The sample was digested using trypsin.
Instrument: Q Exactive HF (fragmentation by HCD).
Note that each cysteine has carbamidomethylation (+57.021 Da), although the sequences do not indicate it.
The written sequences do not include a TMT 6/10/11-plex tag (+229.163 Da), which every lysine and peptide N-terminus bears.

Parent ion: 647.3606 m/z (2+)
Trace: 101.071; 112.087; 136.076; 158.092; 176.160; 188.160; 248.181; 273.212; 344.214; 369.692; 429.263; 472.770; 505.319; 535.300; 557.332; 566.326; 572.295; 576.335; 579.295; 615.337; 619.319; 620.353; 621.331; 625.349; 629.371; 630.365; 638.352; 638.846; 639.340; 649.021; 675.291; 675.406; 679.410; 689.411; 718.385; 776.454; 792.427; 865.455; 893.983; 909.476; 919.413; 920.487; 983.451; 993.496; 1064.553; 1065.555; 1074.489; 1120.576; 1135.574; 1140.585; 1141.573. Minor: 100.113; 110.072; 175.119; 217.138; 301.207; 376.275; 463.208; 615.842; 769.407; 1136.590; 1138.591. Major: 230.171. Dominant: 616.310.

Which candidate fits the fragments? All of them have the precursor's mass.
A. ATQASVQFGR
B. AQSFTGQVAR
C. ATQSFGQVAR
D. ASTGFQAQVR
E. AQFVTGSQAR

The answer is AQFVTGSQAR, option E.

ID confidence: 99%
Peak identities: 101.07 is imm(Q), 112.09 is imm(R-17), 158.09 is y1-17, 175.12 is y1, 230.17 is tag ion, 273.21 is a1, 301.21 is b1, 429.26 is b2, 576.34 is b3, 619.32 is y6, 638.35 is p-18^2, 638.85 is p-17^2, 675.41 is b4, 718.39 is y7, 776.45 is b5, 865.46 is y8, 993.50 is y9